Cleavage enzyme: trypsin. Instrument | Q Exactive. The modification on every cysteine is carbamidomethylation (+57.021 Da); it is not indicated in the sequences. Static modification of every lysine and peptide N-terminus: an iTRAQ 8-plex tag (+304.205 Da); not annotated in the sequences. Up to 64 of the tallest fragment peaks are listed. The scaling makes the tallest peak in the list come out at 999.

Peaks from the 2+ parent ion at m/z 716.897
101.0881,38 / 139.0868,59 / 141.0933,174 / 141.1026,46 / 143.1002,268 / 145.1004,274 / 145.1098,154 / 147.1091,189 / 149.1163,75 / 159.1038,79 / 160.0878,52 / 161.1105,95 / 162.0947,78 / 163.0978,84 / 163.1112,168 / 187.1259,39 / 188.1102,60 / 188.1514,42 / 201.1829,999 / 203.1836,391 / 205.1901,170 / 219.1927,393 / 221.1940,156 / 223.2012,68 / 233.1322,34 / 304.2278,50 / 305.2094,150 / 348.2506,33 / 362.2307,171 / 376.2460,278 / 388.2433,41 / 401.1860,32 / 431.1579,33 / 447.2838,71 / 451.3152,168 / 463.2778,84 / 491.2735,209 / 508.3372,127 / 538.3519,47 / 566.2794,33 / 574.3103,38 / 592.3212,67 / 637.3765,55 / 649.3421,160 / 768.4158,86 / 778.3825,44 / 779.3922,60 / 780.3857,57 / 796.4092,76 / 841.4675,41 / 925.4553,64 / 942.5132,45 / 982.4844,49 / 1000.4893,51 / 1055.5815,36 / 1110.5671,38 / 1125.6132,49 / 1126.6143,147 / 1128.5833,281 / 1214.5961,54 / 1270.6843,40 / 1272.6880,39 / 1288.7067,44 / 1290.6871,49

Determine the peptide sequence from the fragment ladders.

The neutral mass calculated from the precursor m/z 716.897 and charge 2+ is 1431.779 Da.

Here is the y series, read from the C-terminus and starting from water plus a proton (19.018):
y1 451.3152: +432.2974 = K(+304.21)
y2 508.3372: +57.0220 = G
y3 637.3765: +129.0393 = perhaps E
y5 841.4675: +204.0910 = a gap that fits F + G (order open)
y6 942.5132: +101.0457 = T
Step from the last y ion to MH+: 490.27 = a gap that fits W, or A + D, or E + G, after taking off the terminal +304.21 (order open)

Take a proton (1.007) as the start and read the b series from the N-terminus:
b1 362.2307: +361.2234 = G with the terminal +304.21
b2 491.2735: +129.0428 = E
b3 592.3212: +101.0477 = T
b4 649.3421: +57.0209 = G
b5 796.4092: +147.0671 = F
b6 925.4553: +129.0461 = perhaps E
What is left from the last b ion to MH+ less water: 489.32 = a gap that fits G + K(+304.21) (order open)

Putting the steps together: GETGF<gap 129.0461>GK. This is not a full sequence.

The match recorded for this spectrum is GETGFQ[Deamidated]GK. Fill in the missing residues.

- Q[Deamidated]: calculated 129.043, observed 129.0461
Calculated mass 1431.782 Da; observed 1431.779 Da.

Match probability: 0.99
Fragment matches:
y1 +K: 451.3152
y2 +G: 508.3372
y3 +Q[Deamidated]: 637.3765
y5 +GF: 841.4675
y6 +T: 942.5132
b1 +G: 362.2307
b2 +E: 491.2735
b3 +T: 592.3212
b4 +G: 649.3421
b5 +F: 796.4092
b6 +Q[Deamidated]: 925.4553
b3-H2O: 574.3103
a2: 463.2778
a5: 768.4158
intact tag: 305.2094